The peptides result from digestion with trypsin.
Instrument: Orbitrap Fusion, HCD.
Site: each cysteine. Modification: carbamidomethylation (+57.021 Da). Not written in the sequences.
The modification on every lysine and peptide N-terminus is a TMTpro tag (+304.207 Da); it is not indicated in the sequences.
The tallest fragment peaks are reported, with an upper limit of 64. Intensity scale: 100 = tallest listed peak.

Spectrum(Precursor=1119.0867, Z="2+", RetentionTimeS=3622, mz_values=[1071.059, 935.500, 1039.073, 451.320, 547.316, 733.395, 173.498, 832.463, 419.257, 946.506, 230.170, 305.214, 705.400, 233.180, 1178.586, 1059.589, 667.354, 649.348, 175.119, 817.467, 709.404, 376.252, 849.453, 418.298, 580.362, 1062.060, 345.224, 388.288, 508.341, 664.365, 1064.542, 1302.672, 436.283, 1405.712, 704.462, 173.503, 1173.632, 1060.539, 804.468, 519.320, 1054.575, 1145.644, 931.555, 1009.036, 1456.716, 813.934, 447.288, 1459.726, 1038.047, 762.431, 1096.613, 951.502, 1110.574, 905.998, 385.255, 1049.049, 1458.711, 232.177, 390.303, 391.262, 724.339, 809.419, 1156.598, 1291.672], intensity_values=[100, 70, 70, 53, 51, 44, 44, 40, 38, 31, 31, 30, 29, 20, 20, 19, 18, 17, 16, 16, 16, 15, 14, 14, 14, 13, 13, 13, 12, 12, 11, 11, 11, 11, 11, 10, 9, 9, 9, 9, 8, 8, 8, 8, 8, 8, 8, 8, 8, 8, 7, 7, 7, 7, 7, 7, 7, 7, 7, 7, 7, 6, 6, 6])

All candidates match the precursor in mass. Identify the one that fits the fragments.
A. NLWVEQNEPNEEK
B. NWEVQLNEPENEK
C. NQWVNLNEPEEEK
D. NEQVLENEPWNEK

Choice C, NQWVNLNEPEEEK. Matched fragment ions of the b and y series: 4 for A, 3 for B, 16 for C and 3 for D.

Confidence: 99%
What each peak is: 451.320 is y1; 580.362 is y2; 709.404 is y3; 935.500 is y5; 1064.542 is y6; 1178.586 is y7; 1291.672 is y8; 1405.712 is y9; 419.257 is b1; 547.316 is b2; 733.395 is b3; 832.463 is b4; 946.506 is b5; 1059.589 is b6; 1173.632 is b7; 1302.672 is b8; 1156.598 is b7-NH3; 391.262 is a1; 519.320 is a2; 705.400 is a3; 804.468 is a4; 1145.644 is a7; 1110.574 is parent-NH3^2; 305.214 is cleaved tag